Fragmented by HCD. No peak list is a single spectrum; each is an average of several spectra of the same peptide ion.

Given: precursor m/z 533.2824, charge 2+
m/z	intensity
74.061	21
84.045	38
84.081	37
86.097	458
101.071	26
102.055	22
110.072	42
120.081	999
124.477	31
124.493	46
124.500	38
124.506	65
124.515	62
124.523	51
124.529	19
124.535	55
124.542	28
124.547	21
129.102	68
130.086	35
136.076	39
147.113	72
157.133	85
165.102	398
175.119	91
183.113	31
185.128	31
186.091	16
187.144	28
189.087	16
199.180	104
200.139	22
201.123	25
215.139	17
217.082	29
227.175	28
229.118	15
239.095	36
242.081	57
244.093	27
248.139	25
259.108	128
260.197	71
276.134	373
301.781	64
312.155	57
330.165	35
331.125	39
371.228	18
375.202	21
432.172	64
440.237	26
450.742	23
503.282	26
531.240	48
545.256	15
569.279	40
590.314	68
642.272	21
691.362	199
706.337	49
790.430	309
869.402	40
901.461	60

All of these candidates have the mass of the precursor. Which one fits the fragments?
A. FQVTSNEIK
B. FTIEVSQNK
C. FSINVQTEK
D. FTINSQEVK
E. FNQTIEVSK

A, sequence FQVTSNEIK.

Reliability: 99%
Marked peaks: 74.061 is imm(T) | 84.045 is imm(E-H2O) | 84.081 is imm(K-NH3) | 86.097 is imm(L/I) | 101.071 is imm(Q) | 102.055 is imm(E) | 120.081 is imm(F) | 129.102 is y1-H2O | 130.086 is y1-NH3 | 147.113 is y1 | 183.113 is internal-VT-H2O | 189.087 is internal-TS | 201.123 is internal-VT | 244.093 is internal-NE | 248.139 is a2 | 259.108 is b2-NH3 | 260.197 is y2 | 276.134 is b2 | 331.125 is internal-SNE | 371.228 is y3-H2O | 375.202 is b3 | 432.172 is internal-TSNE | 450.742 is y8-H2O++ | 503.282 is y4 | 590.314 is y5 | 691.362 is y6 | 790.430 is y7